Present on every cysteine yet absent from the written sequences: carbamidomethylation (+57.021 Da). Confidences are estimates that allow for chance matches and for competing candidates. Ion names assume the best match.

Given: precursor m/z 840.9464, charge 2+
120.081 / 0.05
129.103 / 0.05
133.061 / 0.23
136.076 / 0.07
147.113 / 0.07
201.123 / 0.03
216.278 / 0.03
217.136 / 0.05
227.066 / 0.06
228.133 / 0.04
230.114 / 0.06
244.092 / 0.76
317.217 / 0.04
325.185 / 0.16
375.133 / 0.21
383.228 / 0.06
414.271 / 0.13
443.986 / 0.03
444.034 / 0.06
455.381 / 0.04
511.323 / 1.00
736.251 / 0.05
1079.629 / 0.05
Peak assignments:
129.103 → y1-H2O
147.113 → y1
227.066 → b2-NH3
228.133 → internal LN
244.092 → b2
317.217 → y3
325.185 → internal LNP
375.133 → b3
414.271 → y4
511.323 → y5
1079.629 → y10
Likeliest peptide: DQMLNPLNMLPPGLK (very high, 99%)
Modifications: none
Chemical formula: C74H125N19O21S2
Precursor neutral mass: 1679.878 Da
Stretches of unproven order: D1-Q2, L4-N5, P6-L10, G13-L14

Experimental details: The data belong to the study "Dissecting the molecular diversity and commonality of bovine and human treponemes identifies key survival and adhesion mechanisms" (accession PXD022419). Proteolytic enzyme: trypsin. Instrument of acquisition: Q Exactive.